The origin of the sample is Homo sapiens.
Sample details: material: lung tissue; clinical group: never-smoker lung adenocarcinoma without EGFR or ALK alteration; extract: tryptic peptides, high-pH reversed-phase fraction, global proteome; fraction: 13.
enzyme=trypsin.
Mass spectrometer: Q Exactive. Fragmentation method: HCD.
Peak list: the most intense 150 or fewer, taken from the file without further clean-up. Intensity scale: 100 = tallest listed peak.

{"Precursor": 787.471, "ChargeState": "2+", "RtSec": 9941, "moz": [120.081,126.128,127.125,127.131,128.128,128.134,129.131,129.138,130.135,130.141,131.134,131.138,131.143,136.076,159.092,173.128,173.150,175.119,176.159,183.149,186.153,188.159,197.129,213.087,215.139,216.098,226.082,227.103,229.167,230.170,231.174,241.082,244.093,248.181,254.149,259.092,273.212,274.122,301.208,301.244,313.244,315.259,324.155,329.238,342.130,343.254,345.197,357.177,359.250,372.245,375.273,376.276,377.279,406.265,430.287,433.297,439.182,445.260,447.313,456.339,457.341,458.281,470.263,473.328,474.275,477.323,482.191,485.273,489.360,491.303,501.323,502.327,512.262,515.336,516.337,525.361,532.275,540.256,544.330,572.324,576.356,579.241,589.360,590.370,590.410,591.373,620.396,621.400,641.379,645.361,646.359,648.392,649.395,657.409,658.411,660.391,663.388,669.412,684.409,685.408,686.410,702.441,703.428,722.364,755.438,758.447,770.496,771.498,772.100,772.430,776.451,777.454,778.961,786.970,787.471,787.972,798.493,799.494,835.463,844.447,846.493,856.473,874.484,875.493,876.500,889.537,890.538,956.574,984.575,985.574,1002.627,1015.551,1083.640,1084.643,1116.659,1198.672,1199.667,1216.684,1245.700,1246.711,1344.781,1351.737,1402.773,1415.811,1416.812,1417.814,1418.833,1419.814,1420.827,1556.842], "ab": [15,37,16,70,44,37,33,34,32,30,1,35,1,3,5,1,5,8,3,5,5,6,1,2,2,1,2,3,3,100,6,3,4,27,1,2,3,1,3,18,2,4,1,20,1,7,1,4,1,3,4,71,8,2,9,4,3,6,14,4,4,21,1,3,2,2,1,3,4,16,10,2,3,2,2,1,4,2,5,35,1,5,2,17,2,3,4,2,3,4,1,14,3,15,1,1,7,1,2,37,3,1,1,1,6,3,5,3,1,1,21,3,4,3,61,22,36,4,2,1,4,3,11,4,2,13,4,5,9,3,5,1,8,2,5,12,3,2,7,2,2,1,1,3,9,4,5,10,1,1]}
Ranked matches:
1) (+229.16)-VENLLWVDK(+229.16) | 99%
PTMs: a TMT 6/10/11-plex tag on the N-terminus and a TMT 6/10/11-plex tag on K9 | Chemical formula: C68[13C]8H122N14[15N]2O19 | Calculated monoisotopic mass: 1572.9281 Da | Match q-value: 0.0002 | Protein: Replication factor C subunit 1 (RFC1, P35251) | Taxon: Homo sapiens | Neutral mass: 1572.927 Da
Peak annotations: 376.276: y1 | 491.303: y2 | 590.370: y3 | 776.451: y4 | 889.537: y5 | 1002.627: y6 | 1116.659: y7 | 1245.700: y8 | 329.238: b1 | 458.281: b2 | 572.324: b3 | 685.408: b4 | 798.493: b5 | 984.575: b6 | 1083.640: b7 | 1198.672: b8 | 359.250: y1-NH3 | 474.275: y2-NH3 | 758.447: y4-H2O | 301.244: a1 | 430.287: a2 | 544.330: a3 | 657.409: a4 | 770.496: a5 | 956.574: a6 | 778.961: precursor-NH3++ | 787.471: precursor++ | 216.098: internal EN-CO | 226.082: internal EN-H2O | 244.093: internal EN | 357.177: internal ENL | 470.263: internal ENLL | 159.092: Imm-W | 230.170: tag ion | 126.128: tag reporter | 127.125: tag reporter | 127.131: tag reporter | 128.128: tag reporter | 128.134: tag reporter | 129.131: tag reporter | 129.138: tag reporter | 130.135: tag reporter | 130.141: tag reporter | 131.134: tag reporter | 131.138: tag reporter | 131.143: tag reporter | 231.174: tag ion M+1 | 377.279: y1 M+1 | 591.373: y3 M+1 | 658.411: a4 M+1 | 686.410: b4 M+1 | 771.498: a5 M+1 | 777.454: y4 M+1 | 787.972: precursor++ M+1 | 799.494: b5 M+1 | 890.538: y5 M+1 | 985.574: b6 M+1 | 1084.643: b7 M+1 | 1199.667: b8 M+1 | 1246.711: y8 M+1